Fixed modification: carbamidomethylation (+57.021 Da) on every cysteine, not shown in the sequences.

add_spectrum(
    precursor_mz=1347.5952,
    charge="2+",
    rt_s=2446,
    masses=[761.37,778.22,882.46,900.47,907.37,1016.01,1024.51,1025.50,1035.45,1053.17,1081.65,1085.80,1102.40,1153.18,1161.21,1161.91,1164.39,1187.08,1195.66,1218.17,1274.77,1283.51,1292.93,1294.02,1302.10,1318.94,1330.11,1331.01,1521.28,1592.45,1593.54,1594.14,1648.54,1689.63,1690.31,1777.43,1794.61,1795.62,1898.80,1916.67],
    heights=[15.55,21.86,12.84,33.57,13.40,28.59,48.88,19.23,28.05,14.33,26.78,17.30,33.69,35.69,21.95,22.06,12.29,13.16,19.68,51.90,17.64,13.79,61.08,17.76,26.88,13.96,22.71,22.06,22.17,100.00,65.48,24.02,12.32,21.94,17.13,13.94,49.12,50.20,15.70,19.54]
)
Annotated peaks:
mz,ion
778.22,y6
907.37,y7
1035.45,y8
761.37,y11 2+
1592.45,y12
1794.61,y14
1024.51,y17 2+
1053.17,y18 2+
1081.65,y19 2+
1161.91,y20 2+
1218.17,y21 2+
900.47,b9
1102.40,b11
1916.67,b17
1689.63,y13-H2O
1593.54,y12 iso1
1795.62,y14 iso1
Best hit: CVICGGPGVSDAYYCKECTIQEK (firm, 99%)
Molecular formula: C112H176N30O39S4
Matched intensity: 56%
Backbone bonds with an ion: 11 of 22
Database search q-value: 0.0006
Observed mass: 2693.176 Da

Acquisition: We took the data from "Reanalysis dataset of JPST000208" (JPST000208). Sample: Homo sapiens. The sample: material: cultured cells; health: colorectal cancer; mixed cell lines: SW480 (non-metastatic) and SW620 (metastatic). Enzymatic digestion was performed using trypsin. Tandem mass spectra were obtained on LTQ Orbitrap Velos. Fragments were measured at unit resolution, so match them within 0.5 m/z.